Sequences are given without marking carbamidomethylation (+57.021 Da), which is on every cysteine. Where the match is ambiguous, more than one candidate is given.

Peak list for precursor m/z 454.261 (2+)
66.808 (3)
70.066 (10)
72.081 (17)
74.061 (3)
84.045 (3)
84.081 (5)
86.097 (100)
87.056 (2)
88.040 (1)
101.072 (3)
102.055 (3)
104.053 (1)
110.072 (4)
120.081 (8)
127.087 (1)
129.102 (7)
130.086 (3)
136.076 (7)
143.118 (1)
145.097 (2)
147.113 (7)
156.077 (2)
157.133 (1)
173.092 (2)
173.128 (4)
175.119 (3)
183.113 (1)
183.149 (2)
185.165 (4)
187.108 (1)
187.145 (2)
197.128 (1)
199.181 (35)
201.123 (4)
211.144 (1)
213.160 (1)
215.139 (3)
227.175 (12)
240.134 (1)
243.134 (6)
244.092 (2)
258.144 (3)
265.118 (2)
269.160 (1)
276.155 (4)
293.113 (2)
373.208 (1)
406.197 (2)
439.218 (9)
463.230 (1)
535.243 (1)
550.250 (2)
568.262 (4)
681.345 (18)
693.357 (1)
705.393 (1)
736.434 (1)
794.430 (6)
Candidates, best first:
  LLLEYEK (fairly confident)
  ILLEYEK (doubtful)
Explained intensity: 71%
Bond coverage: 6 of 6
Matched peaks (first sequence): 86.097 [L/I immonium], 199.181 [a2], 681.345 [y5], 227.175 [b2], 439.218 [y3], 129.102 [y1-H2O], 136.076 [Y immonium], 147.113 [y1], 243.134 [internal LE], 794.430 [y6], 84.081 [K-NH3 immonium], 276.155 [y2], 568.262 [y4], 258.144 [y2-H2O], 84.045 [E-H2O immonium], 215.139 [internal LE-CO], 130.086 [y1-NH3], 102.055 [E immonium], 293.113 [internal EY], 406.197 [internal LEY], 265.118 [internal EY-CO], 550.250 [y4-H2O], 535.243 [internal LEYE]

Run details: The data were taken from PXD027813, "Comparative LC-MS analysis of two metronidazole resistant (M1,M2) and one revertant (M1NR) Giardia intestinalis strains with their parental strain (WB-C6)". The analysed material came from Giardia lamblia ATCC 50803. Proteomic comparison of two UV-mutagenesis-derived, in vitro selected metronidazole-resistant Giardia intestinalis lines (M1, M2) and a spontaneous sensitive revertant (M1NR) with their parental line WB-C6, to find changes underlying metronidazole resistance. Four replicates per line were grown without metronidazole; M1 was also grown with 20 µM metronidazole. Conditions of this sample: material: trophozoite cells; medium: TYI-S-33; strain: WB-C6; genotype: parental, metronidazole sensitive. Enzyme used for proteolysis: trypsin. Setup: Q Exactive Plus, HCD.